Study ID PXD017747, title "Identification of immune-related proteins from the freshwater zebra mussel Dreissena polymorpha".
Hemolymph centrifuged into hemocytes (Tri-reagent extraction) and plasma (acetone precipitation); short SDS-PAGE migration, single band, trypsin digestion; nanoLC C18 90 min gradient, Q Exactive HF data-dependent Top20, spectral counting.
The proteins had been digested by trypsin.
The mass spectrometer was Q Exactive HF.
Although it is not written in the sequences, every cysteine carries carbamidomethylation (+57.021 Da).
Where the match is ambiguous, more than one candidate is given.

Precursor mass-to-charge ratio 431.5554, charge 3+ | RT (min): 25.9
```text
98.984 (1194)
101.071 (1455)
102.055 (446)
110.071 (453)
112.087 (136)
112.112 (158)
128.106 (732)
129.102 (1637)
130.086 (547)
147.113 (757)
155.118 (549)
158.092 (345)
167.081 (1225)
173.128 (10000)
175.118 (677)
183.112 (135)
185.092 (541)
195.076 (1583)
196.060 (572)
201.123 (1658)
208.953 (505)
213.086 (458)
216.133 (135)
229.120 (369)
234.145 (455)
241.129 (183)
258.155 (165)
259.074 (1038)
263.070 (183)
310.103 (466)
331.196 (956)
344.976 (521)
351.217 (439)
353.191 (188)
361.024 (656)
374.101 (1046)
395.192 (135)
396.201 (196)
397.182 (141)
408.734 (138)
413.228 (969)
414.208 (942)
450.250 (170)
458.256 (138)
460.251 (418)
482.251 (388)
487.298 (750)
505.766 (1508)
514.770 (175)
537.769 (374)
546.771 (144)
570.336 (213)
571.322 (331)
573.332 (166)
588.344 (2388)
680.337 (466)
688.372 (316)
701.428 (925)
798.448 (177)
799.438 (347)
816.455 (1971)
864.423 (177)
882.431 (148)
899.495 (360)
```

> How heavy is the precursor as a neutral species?
1291.644 Da = 3 × (m/z − 1.00728).

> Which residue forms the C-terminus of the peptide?
Lysine, i.e. K.

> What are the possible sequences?
  TVEM[+15.9949]DLTRPSK (99%)

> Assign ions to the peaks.
ion	m/z
y1	147.113
y2	234.145
y3	331.196
y4	487.298
y5	588.344
y6	701.428
y6^2+	351.217
y7	816.455
y7^2+	408.734
y8^2+	482.251
y9^2+	546.771
b2	201.123
y1-H2O	129.102
y1-NH3	130.086
y2-H2O	216.133
y5-H2O	570.336
y5-NH3	571.322
y7-H2O	798.448
y8-CH4SO	899.495
y8-CH4SO^2+	450.250
y9-CH4SO^2+	514.770
y9-H2O^2+	537.769
b2-H2O	183.112
a2	173.128
internal PS-H2O	167.081
internal PS	185.092
internal VE	229.120
internal TR	258.155
internal M[+15.9949]D	263.070
Imm-E	102.055
Imm-R-NH3	112.087

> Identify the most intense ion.
That peak, m/z 173.128, is a2: the first 2 residues (TV), charge 1+, minus CO.